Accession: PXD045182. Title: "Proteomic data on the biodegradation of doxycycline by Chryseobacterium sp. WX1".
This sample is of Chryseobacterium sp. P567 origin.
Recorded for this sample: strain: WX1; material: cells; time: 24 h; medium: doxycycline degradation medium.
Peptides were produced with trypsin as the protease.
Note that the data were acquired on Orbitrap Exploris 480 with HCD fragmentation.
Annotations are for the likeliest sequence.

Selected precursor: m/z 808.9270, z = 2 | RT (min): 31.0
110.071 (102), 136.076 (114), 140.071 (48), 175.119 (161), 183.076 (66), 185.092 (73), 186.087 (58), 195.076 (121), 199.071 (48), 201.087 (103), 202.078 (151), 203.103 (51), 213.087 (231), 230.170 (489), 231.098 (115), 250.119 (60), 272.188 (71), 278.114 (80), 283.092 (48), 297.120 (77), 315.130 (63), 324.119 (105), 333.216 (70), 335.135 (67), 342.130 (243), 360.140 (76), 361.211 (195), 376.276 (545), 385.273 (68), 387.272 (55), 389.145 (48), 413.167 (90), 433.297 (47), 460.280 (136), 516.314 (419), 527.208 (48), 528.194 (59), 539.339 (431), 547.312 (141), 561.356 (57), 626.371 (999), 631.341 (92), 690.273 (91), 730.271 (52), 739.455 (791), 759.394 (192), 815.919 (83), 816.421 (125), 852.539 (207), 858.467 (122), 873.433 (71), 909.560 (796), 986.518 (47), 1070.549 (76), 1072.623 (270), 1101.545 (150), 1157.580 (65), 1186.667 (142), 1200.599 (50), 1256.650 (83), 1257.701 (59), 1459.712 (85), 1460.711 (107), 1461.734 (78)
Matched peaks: y1 +R at 175.12, y3 +LV at 387.27, y4 +E at 516.31, y5 +D at 631.34, y7 +NL at 858.47, y9 +PD at 1070.55, y10 +S at 1157.58, y11 +V at 1256.65, b1 +[TMT6plex]-M at 361.21, b2 +V at 460.28, b3 +S at 547.31, b5 +PD at 759.39, b6 +N at 873.43, b7 +L at 986.52, b8 +D at 1101.55, a1 at 333.22, intact tag at 230.17
Best match: [TMT6plex]-MVSPDNLDELVR
P(correct): 99%
Modified residues: a TMT 6/10/11-plex tag on the N-terminus
Calculated mass: 1615.8442 Da
Backbone bonds with an ion: 9 of 11
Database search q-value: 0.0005
Observed mass: 1615.839 Da